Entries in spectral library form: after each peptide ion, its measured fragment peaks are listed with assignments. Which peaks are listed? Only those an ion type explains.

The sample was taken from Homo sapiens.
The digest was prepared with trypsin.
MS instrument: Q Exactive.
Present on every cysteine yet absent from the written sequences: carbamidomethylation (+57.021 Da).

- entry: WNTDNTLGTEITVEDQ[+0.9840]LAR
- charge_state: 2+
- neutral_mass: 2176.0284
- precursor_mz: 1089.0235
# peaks
Mz=301.130 | i=1 | ion=b2; Mz=488.283 | i=4 | ion=y4; Mz=603.314 | i=2 | ion=y5; Mz=732.362 | i=4 | ion=y6; Mz=932.468 | i=15 | ion=y8; Mz=1045.556 | i=16 | ion=y9;
Mz=1275.649 | i=22 | ion=y11; Mz=1314.657 | i=15 | ion=y12-H2O; Mz=1332.669 | i=100 | ion=y12; Mz=1445.752 | i=48 | ion=y13; Mz=1546.809 | i=16 | ion=y14; Mz=1660.838 | i=14 | ion=y15
Est. probability: 0.95

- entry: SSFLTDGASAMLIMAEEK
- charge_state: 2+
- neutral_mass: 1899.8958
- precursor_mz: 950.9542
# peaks
Mz=120.081 | i=5 | ion=imm. F; Mz=233.165 | i=1 | ion=internal FL-CO; Mz=258.144 | i=2 | ion=y2-H2O; Mz=261.159 | i=1 | ion=internal FL; Mz=276.156 | i=1 | ion=y2; Mz=304.129 | i=18 | ion=b3-H2O;
Mz=322.138 | i=8 | ion=b3; Mz=387.186 | i=3 | ion=y3-H2O; Mz=405.196 | i=2 | ion=y3; Mz=476.234 | i=12 | ion=y4; Mz=607.275 | i=31 | ion=y5; Mz=720.358 | i=20 | ion=y6;
Mz=833.445 | i=21 | ion=y7; Mz=964.486 | i=20 | ion=y8; Mz=1035.521 | i=26 | ion=y9; Mz=1122.547 | i=64 | ion=y10; Mz=1250.609 | i=54 | ion=y12; Mz=1365.641 | i=42 | ion=y13;
Mz=1466.683 | i=100 | ion=y14
Est. probability: 0.99

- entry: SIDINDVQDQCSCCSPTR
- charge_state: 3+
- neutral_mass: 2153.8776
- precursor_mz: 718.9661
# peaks
Mz=173.129 | i=9 | ion=a2; Mz=175.119 | i=1 | ion=y1; Mz=201.123 | i=5 | ion=b2; Mz=229.118 | i=2 | ion=internal ID; Mz=230.077 | i=2 | ion=internal ND; Mz=244.093 | i=2 | ion=internal QD;
Mz=248.071 | i=1 | ion=internal CS; Mz=316.150 | i=12 | ion=b3; Mz=329.146 | i=3 | ion=internal NDV; Mz=343.162 | i=5 | ion=internal DIN; Mz=373.220 | i=10 | ion=y3; Mz=458.188 | i=10 | ion=internal DIND;
Mz=460.251 | i=13 | ion=y4; Mz=620.284 | i=28 | ion=y5; Mz=640.293 | i=4 | ion=b6-H2O; Mz=658.307 | i=5 | ion=b6; Mz=690.760 | i=6 | ion=y11-H2O^2; Mz=780.314 | i=38 | ion=y6;
Mz=867.344 | i=92 | ion=y7; Mz=1027.377 | i=100 | ion=y8; Mz=1155.433 | i=37 | ion=y9; Mz=1270.462 | i=64 | ion=y10; Mz=1398.525 | i=30 | ion=y11
Est. probability: 0.99

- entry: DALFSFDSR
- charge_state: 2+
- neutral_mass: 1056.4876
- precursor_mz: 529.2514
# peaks
Mz=120.081 | i=4 | ion=imm. F; Mz=159.076 | i=3 | ion=a2; Mz=175.119 | i=1 | ion=y1; Mz=187.071 | i=6 | ion=b2; Mz=235.107 | i=1 | ion=internal FS; Mz=262.151 | i=23 | ion=y2;
Mz=272.160 | i=1 | ion=a3; Mz=300.154 | i=4 | ion=b3; Mz=350.134 | i=1 | ion=internal SFD; Mz=377.177 | i=3 | ion=y3; Mz=611.278 | i=61 | ion=y5; Mz=740.332 | i=10 | ion=y6-H2O;
Mz=758.346 | i=100 | ion=y6
Est. probability: 0.99

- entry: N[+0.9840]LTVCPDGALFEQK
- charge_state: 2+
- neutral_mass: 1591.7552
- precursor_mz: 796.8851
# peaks
Mz=133.043 | i=1 | ion=imm. C(cam); Mz=201.124 | i=5 | ion=a2; Mz=229.118 | i=3 | ion=b2; Mz=312.155 | i=14 | ion=b3-H2O; Mz=330.166 | i=7 | ion=b3; Mz=341.146 | i=2 | ion=internal PDGA;
Mz=386.204 | i=3 | ion=y3-H2O; Mz=411.224 | i=6 | ion=b4-H2O; Mz=454.232 | i=2 | ion=y8^2; Mz=472.185 | i=1 | ion=internal VCPD; Mz=551.284 | i=8 | ion=y4; Mz=582.773 | i=3 | ion=y10^2;
Mz=601.303 | i=2 | ion=internal PDGALF; Mz=664.368 | i=9 | ion=y5; Mz=792.426 | i=19 | ion=y7; Mz=1004.506 | i=100 | ion=y9; Mz=1164.537 | i=65 | ion=y10
Est. probability: 0.98